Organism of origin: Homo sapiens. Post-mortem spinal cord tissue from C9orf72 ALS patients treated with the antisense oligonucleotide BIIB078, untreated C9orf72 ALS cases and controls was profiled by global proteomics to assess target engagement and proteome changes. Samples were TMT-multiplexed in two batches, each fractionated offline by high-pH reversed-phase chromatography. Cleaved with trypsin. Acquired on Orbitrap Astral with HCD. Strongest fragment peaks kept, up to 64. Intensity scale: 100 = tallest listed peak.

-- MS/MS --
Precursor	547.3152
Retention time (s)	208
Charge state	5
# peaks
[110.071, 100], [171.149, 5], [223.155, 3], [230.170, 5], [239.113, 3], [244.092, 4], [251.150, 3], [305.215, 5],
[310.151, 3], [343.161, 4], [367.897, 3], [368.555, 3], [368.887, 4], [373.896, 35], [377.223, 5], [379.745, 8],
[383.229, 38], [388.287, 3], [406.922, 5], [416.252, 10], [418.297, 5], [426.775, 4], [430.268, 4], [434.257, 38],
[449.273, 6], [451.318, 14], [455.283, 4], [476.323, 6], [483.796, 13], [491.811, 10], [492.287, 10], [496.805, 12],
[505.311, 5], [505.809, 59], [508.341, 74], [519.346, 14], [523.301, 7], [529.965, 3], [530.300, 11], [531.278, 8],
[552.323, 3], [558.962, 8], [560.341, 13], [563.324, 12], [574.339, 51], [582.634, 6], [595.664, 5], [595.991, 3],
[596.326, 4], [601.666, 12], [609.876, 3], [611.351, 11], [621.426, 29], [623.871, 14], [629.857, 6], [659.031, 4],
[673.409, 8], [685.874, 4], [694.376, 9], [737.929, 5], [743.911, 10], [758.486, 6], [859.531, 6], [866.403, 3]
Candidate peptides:
- [TMTpro]-K[TMTpro]DGTHVVENVDATHIGK[TMTpro] 0.99
PTMs: a TMTpro tag on the N-terminus, a TMTpro tag on K1 and a TMTpro tag on K17
Mass error: -1.6 ppm
Explained intensity: 71%
Measured neutral mass: 2731.540 Da
Order taken from the database: K1-D2
Marked peaks: {"immonium H": 110.071, "internal HI-CO": 223.155, "internal TH": 239.113, "internal EN": 244.092, "internal HI": 251.150, "cleaved tag": 305.215, "internal ATH": 310.151, "internal VEN": 343.161, "y_4++": 379.745, "b_5+++": 383.229, "b_6+++": 416.252, "b_2++": 426.775, "y_5++": 430.268, "b_7+++": 449.273, "y_1": 451.318, "b_3++": 455.283, "b_8+++": 492.287, "b_4-H2O++": 496.805, "b_4++": 505.809, "y_2": 508.341, "y_7++": 523.301, "b_9+++": 530.300, "b_10+++": 563.324, "b_5++": 574.339, "b_11+++": 601.666, "y_3": 621.426, "b_6++": 623.871, "y_9++": 629.857, "b_13+++": 659.031, "b_7++": 673.409, "y_10-NH3++": 685.874, "y_10++": 694.376, "b_8++": 737.929, "y_11++": 743.911, "y_4": 758.486, "y_5": 859.531}